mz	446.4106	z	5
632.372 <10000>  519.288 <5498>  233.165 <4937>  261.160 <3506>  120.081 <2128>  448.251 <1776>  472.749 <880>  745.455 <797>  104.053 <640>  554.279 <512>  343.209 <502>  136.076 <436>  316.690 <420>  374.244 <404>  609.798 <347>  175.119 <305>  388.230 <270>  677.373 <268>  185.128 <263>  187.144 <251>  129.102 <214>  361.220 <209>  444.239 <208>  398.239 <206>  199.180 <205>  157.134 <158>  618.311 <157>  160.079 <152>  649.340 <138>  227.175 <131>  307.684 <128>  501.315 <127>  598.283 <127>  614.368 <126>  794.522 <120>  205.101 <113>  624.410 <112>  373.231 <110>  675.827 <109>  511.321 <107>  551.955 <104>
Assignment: MTWKEAMDQYGSDKPERR
Certainty: 0.90
PTMs: none; Monoisotopic mass: 2227.0150 Da; Precursor error: +0.7 ppm; Intensity explained: 11%; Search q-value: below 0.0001; Taxon: Akkermansia muciniphila; Measured neutral mass: 2227.017 Da
Peak identities:
m/z 175.119: y1
m/z 343.209: y5^2
m/z 444.239: y7^2
m/z 472.749: y8^2
m/z 554.279: y9^2
m/z 618.311: y10^2
m/z 675.827: y11^2
m/z 609.798: y10-NH3^2
m/z 205.101: a2
m/z 104.053: Imm-M
m/z 136.076: Imm-Y

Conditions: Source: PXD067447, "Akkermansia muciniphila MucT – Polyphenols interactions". Sample organism: Akkermansia muciniphila ATCC BAA-835. Sample conditions: strain: MucT (ATCC BAA-835); material: cells; medium: basal medium; treatment: vehicle control; time: 21 h. Digestion enzyme: trypsin. Acquisition: HCD on Orbitrap Exploris 480.